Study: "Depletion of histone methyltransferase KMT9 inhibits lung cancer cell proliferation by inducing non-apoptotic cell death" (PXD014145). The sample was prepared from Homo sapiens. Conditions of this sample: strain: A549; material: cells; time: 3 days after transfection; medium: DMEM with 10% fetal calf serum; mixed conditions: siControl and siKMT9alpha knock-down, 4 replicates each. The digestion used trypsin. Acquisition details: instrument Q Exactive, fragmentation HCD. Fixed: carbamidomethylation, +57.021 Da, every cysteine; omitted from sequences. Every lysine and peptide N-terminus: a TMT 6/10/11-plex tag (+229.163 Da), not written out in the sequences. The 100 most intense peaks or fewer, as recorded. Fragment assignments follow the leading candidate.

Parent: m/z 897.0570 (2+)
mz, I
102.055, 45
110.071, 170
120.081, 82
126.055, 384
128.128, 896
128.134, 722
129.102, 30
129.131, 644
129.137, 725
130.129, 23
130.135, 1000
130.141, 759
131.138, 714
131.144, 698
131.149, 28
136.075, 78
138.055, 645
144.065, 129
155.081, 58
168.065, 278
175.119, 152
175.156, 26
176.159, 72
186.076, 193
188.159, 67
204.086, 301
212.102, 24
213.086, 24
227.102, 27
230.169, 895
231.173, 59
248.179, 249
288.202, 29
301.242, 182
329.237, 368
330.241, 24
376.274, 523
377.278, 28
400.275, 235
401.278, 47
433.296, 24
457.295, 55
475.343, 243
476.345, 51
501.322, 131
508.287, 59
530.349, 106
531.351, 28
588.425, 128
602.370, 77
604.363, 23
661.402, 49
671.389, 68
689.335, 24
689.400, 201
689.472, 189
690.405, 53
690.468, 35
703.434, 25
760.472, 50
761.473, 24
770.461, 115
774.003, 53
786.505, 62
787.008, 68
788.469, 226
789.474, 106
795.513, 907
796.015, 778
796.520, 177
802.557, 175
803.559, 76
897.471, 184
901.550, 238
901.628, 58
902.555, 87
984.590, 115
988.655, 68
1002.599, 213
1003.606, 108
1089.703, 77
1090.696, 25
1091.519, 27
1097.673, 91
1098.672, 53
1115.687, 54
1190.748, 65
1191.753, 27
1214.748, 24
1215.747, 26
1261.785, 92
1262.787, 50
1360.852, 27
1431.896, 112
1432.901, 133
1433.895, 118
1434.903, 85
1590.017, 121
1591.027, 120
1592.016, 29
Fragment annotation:
128.13  reporter ion
128.13  reporter ion
129.13  reporter ion
129.14  reporter ion
130.13  reporter ion
130.14  reporter ion
130.14  reporter ion
131.14  reporter ion
131.14  reporter ion
131.15  reporter ion
138.06  oxonium HexNAc fragment
144.07  oxonium HexNAc fragment
168.07  oxonium HexNAc-2H2O
186.08  oxonium HexNAc-H2O
204.09  oxonium HexNAc
230.17  intact tag
231.17  intact tag 13C
301.24  a1
329.24  b1
330.24  b1 13C
376.27  y1
377.28  y1 13C
400.28  b2
401.28  b2 13C
475.34  y2
476.35  y2 13C
501.32  b3
588.43  y3
602.37  b4
661.40  a5
671.39  b5-H2O
689.40  b5
689.47  y4
690.41  b5 13C
760.47  a6
761.47  a6 13C
770.46  b6-H2O
788.47  b6
789.47  b6 13C
795.51  Y0²⁺
796.02  Y0²⁺ 13C
796.52  Y0²⁺ 13C2
802.56  y5
803.56  y5 13C
901.55  b7
901.63  y6
902.56  b7 13C
984.59  b8-H2O
988.66  y7
1002.60  b8
1003.61  b8 13C
1089.70  y8
1097.67  b9-H2O
1098.67  b9-H2O 13C
1115.69  b9
1190.75  y9
1191.75  y9 13C
1214.75  b10
1215.75  b10 13C
1261.79  y10
1262.79  y10 13C
1590.02  Y0
1591.03  Y0 13C
Candidates, best first:
- VATTSVITIVK with O-linked sugar of composition HexNAc1 (+203.079 Da) (unlocalised) [0.90]
Precursor neutral mass: 1792.099 Da